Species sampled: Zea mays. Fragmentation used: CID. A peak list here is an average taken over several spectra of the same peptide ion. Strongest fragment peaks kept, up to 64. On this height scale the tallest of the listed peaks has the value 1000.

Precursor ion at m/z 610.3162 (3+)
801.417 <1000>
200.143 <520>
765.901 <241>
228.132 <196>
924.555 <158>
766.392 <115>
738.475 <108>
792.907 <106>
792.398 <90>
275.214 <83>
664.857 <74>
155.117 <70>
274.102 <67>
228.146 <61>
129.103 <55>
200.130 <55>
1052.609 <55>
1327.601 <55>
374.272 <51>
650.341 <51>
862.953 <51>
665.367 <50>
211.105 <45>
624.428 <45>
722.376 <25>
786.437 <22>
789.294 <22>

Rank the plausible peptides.
NIASDFEQWNHLVKK - confident

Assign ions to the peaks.
801.417 [y13++], 200.143 [a2], 765.901 [y12++], 228.132 [b2], 924.555 [y7], 766.392 [y12++ iso1], 738.475 [y6], 792.907 [y13-NH3++], 792.398 [y13-H2O++], 275.214 [y2], 664.857 [y10++], 274.102 [int ASD], 129.103 [y1-H2O], 1052.609 [y8], 374.272 [y3], 665.367 [y10++ iso1], 211.105 [b2-NH3], 624.428 [y5], 722.376 [y11++]

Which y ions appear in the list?
y2, y3, y5, y6, y7, y8, y10, y11, y12 and y13.